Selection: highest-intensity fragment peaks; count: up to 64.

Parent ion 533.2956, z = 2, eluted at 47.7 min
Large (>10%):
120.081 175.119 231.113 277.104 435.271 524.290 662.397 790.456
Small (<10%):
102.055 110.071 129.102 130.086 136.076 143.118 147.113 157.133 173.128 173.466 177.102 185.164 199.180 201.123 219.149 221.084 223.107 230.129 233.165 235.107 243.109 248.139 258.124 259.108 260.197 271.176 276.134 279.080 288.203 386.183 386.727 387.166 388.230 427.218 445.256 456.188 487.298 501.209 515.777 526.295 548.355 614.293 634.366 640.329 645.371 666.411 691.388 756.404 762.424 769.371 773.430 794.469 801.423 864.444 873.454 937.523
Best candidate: QFQNLFIR
Posterior probability: 0.99
Alternative assignments: -
Chemical formula: C50H76N14O12
Calculated monoisotopic mass: 1064.5767 Da
Precursor mass error: -0.1 ppm
Matched intensity: 39%
Cleavages seen: 7 of 7
Measured neutral mass: 1064.577 Da
Fragment matches: 524.290 p-H2O++; 790.456 y6; 120.081 imm. F; 435.271 y3; 662.397 y5; 175.119 y1; 288.203 y2; 548.355 y4; 248.139 a2; 387.166 b3-NH3; 258.124 b2-H2O; 773.430 y6-NH3; 259.108 b2-NH3; 276.134 b2; 614.293 b5-NH3; 937.523 y7; 501.209 b4-NH3; 645.371 y5-NH3; 386.183 b3-H2O; 271.176 y2-NH3; 873.454 b7-H2O

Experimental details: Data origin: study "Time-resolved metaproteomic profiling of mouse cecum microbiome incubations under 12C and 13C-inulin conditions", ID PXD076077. The protease here was trypsin. Fragment spectra were generated by HCD and measured on Orbitrap Fusion.